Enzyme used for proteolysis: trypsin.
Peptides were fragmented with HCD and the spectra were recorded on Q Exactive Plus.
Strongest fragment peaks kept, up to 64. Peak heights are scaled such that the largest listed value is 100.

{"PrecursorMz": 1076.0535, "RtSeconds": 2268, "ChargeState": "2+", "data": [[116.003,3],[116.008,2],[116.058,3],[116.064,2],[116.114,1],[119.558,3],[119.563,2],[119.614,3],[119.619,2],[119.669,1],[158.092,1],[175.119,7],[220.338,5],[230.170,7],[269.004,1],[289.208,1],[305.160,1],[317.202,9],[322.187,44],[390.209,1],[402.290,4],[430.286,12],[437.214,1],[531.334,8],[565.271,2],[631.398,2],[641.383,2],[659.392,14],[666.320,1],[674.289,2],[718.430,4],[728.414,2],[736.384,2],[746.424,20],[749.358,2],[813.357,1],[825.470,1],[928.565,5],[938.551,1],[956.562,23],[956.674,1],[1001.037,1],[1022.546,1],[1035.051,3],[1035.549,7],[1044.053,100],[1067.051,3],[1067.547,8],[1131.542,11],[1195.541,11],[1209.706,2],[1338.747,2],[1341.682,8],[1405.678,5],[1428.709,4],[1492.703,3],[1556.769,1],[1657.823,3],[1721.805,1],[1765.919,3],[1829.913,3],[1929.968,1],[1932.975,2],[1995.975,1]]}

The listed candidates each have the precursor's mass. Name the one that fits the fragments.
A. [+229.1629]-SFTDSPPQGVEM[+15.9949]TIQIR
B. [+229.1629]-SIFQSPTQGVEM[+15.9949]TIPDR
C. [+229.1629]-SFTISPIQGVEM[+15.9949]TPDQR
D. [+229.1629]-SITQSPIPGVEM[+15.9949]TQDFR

Pick D, [+229.1629]-SITQSPIPGVEM[+15.9949]TQDFR. Matched b and y ions by option: 3 for A, 4 for B, 2 for C and 19 for D.

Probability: 0.99
Ions assigned:
- 175.119: y1 +R
- 322.187: y2 +F
- 437.214: y3 +D
- 565.271: y4 +Q
- 666.320: y5 +T
- 813.357: y6 +M[+15.9949]
- 1195.541: y10
- 1405.678: y12 +PI
- 1492.703: y13 +S
- 1721.805: y15 +TQ
- 317.202: b1 +[+229.1629]-S
- 430.286: b2 +I
- 531.334: b3 +T
- 659.392: b4 +Q
- 746.424: b5 +S
- 956.562: b7 +PI
- 1209.706: b10 +PGV
- 1338.747: b11 +E
- 1829.913: b15
- 158.092: y1-NH3
- 305.160: y2-NH3
- 749.358: y6-CH4SO
- 1131.542: y10-CH4SO
- 1341.682: y12-CH4SO
- 1428.709: y13-CH4SO
- 1556.769: y14-CH4SO
- 1657.823: y15-CH4SO
- 641.383: b4-H2O
- 728.414: b5-H2O
- 825.470: b6-H2O
- 938.551: b7-H2O
- 1765.919: b15-CH4SO
- 289.208: a1
- 402.290: a2
- 631.398: a4
- 718.430: a5
- 928.565: a7
- 1044.053: prec-CH4SO(2+)
- 1067.051: prec-H2O(2+)
- 1067.547: prec-NH3(2+)
- 230.170: intact tag